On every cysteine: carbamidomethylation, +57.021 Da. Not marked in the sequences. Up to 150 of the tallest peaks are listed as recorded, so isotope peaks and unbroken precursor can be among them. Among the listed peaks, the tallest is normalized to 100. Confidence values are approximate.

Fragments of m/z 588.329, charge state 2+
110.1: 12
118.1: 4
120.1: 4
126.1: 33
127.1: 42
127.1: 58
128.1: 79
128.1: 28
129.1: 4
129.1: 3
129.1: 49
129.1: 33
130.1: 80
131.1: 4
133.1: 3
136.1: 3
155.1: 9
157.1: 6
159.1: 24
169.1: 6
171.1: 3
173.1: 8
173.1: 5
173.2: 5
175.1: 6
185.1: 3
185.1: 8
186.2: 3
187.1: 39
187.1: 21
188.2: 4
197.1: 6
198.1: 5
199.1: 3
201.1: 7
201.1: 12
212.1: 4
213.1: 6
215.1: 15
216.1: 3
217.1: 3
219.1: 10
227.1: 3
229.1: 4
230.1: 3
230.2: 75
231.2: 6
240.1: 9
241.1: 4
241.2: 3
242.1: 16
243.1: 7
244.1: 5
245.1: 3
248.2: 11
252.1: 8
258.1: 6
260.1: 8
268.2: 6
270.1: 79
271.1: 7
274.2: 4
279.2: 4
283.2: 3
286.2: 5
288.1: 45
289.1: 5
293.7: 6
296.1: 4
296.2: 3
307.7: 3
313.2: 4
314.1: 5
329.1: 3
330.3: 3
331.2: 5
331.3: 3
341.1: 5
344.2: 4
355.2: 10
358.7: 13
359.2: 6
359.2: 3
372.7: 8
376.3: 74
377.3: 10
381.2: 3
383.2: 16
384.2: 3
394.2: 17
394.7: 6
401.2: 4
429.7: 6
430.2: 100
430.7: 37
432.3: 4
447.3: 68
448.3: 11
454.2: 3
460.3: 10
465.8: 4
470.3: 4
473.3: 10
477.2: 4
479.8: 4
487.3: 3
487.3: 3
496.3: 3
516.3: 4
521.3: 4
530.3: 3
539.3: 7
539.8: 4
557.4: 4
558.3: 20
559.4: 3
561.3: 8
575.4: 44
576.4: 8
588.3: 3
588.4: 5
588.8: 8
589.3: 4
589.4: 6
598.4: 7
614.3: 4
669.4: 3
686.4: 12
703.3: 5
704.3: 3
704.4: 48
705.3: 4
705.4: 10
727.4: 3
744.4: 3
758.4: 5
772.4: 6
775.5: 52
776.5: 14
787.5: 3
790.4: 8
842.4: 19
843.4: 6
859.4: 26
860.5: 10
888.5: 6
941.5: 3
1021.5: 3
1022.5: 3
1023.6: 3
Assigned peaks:
| m/z | ion |
|---|---|
| 157.1 | y1-H2O |
| 175.1 | y1 |
| 219.1 | a2 |
| 229.1 | b2-H2O |
| 288.1 | y2 or b5++ |
| 447.3 | b4 |
| 448.3 | b4 iso1 |
| 557.4 | b5-H2O |
| 558.3 | b5-NH3 |
| 559.4 | b5-NH3 iso1 |
| 575.4 | b5 |
| 576.4 | b5 iso1 |
| 686.4 | b6-H2O |
| 704.4 | b6 |
| 705.3 | b6 iso1 |
| 758.4 | b7-NH3 |
| 775.5 | b7 |
| 776.5 | b7 iso1 |
| 888.5 | b8 |
Best match: DMSLKQ(+0.98)ALLR
Assignment confidence: 0.95
Molecular formula: C50H90N14O16S
Theoretical neutral mass: 1174.6380 Da
Backbone bonds with an ion: 6 of 9
Measured neutral mass: 1174.643 Da

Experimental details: The sample was taken from Mus musculus. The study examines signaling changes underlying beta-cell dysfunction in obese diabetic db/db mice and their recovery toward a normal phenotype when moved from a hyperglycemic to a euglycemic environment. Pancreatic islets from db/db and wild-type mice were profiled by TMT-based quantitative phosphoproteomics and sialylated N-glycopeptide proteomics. Experimental condition: strain: C57BL/6J; material: pancreatic islets. Fragment tolerance: 0.5 m/z.